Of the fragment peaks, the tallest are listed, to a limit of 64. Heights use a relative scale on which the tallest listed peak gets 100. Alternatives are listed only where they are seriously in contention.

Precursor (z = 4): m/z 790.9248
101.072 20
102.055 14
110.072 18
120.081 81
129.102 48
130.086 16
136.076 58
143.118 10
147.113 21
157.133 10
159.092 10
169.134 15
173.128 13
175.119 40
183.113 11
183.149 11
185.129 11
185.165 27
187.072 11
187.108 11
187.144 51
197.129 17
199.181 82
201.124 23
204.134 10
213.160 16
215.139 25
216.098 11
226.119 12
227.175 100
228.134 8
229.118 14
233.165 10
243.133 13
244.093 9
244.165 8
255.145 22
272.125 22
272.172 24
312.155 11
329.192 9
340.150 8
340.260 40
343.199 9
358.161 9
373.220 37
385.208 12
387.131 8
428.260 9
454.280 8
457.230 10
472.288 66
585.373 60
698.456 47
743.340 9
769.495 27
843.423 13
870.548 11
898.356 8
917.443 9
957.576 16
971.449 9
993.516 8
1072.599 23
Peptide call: LLLVGDVYGEEVADKGGM[Oxidation]LLDSTALLVTPR
Est. probability: 90%
Modified residues: oxidation on M18; Formula: C140H234N34O46S; Theoretical neutral mass: 3159.6737 Da; Matched intensity: 62%; Cleavages seen: 12 of 29; Source protein: Synaptojanin-2 (SYNJ2, O15056); Position in protein: 483-512; Protein's organism: Homo sapiens; Precursor neutral mass: 3159.670 Da; Order not shown by the fragments: V4-L20
Ion assignments: immonium E at 102.06, immonium Y at 136.08, int AL-CO at 157.13, int VT-CO at 173.13, y1 at 175.12, int VT-H2O at 183.11, int AL at 185.13, int LV-CO at 185.17, int GE at 187.07, a2 at 199.18, int VT at 201.12, int LV at 213.16, b2 at 227.18, y4-NH3 2+ at 228.13, int EV at 229.12, y2-NH3 at 255.15, int VGD at 272.13, y2 at 272.17, int EEV-H2O at 340.15, b3 at 340.26, int EEV at 358.16, y3 at 373.22, int LVGD at 385.21, y4-H2O at 454.28, y4 at 472.29, y5 at 585.37, y6 at 698.46, y7 at 769.50, y8 at 870.55, y9 at 957.58, y10 at 1072.60

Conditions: Derived from Homo sapiens. Experimental condition: strain: HUVEC (primary human umbilical vein endothelial cells); material: endothelial cells; treatment: interleukin 1-beta; extract: cytoplasmic fraction; method: Q Exactive, data-dependent acquisition, label-free. The proteins underwent trypsin digestion. Fragmentation: HCD.